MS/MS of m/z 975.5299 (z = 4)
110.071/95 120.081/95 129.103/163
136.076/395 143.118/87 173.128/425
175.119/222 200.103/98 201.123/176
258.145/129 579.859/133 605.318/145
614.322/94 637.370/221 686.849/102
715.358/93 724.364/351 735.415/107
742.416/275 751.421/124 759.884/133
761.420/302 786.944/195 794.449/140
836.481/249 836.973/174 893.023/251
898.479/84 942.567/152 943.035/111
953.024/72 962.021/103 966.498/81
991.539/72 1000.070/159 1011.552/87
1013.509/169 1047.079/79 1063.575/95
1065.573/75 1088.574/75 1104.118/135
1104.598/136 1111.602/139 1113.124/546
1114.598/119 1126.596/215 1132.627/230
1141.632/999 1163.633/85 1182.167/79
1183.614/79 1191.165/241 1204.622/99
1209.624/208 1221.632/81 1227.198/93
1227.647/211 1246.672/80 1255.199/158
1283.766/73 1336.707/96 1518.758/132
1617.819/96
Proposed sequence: AQLVSHVYDLTYGAVGPEDVLVALDDSIVRGTTLRR
ID confidence: 45%
Runners-up: AQLVSHVYDLTYGAVGPEDVLVAIDDSIVRGTTLRR, probability 45%
The sequence fits with Ile and with Leu.
Assigned peaks for the first candidate: 175.119 is y1, 579.859 is y10^2, 637.370 is y11^2, 751.421 is y13^2, 786.944 is y14^2, 836.481 is y15^2, 893.023 is y16^2, 942.567 is y17^2, 1000.070 is y18^2, 1113.124 is y20^2, 742.416 is y20^3, 1141.632 is y21^2, 761.420 is y21^3, 1191.165 is y22^2, 794.449 is y22^3, 1255.199 is y24^2, 1336.707 is y25^2, 1088.574 is y30^3, 200.103 is b2, 735.415 is b7, 898.479 is b8, 1013.509 is b9, 1126.596 is b10, 1227.647 is b11, 614.322 is b11^2, 724.364 is b13^2, 1518.758 is b14, 759.884 is b14^2, 1617.819 is b15, 1104.118 is y20-18^2, 1104.598 is y20-17^2, 1132.627 is y21-18^2, 1182.167 is y22-18^2, 1246.672 is y24-17^2, 1209.624 is b11-18, 605.318 is b11-18^2, 686.849 is b12-18^2, 715.358 is b13-18^2, 173.128 is internal SI-28, 201.123 is internal SI, 110.071 is imm(H), 136.076 is imm(Y)

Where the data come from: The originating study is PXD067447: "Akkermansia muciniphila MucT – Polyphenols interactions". The sample was sourced from Akkermansia muciniphila ATCC BAA-835. Conditions of this sample: strain: MucT (ATCC BAA-835); material: cells; medium: basal medium; treatment: vehicle control; time: 12 h. The protease used was trypsin. MS/MS on Orbitrap Exploris 480, fragmentation by HCD.